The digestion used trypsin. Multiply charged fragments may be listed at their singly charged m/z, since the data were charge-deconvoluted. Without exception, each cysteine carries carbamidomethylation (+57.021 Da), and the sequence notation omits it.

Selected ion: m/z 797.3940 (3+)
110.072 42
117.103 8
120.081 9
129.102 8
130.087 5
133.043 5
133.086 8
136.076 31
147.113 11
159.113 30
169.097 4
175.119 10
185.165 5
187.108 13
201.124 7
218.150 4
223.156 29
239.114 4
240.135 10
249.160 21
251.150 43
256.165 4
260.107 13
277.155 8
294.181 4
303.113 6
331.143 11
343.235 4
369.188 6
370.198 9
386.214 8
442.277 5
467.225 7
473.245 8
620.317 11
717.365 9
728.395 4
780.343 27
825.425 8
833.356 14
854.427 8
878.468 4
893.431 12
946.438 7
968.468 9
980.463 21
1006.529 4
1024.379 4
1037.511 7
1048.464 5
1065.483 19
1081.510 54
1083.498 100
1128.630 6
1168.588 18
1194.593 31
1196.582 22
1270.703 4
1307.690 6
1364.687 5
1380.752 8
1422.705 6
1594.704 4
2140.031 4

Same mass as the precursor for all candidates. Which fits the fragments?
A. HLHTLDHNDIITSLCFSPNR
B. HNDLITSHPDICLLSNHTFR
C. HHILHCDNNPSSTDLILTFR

The peptide is HLHTLDHNDIITSLCFSPNR (A).

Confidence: 0.99
Peak identities:
immonium H: 110.072
immonium F: 120.081
immonium C(cam): 133.043
y1: 175.119
SL internal: 201.124
a2: 223.156
HT internal: 239.114
b2: 251.150
y3-NH3: 369.188
b3-H2O: 370.198
y3: 386.214
HTLD internal: 467.225
y4: 473.245
y5: 620.317
b6: 717.365
y6: 780.343
b7: 854.427
y7: 893.431
b8: 968.468
y8: 980.463
b9-H2O: 1065.483
y9: 1081.510
b9: 1083.498
a10: 1168.588
y10: 1194.593
b10: 1196.582
y11: 1307.690
y12: 1422.705
y18: 2140.031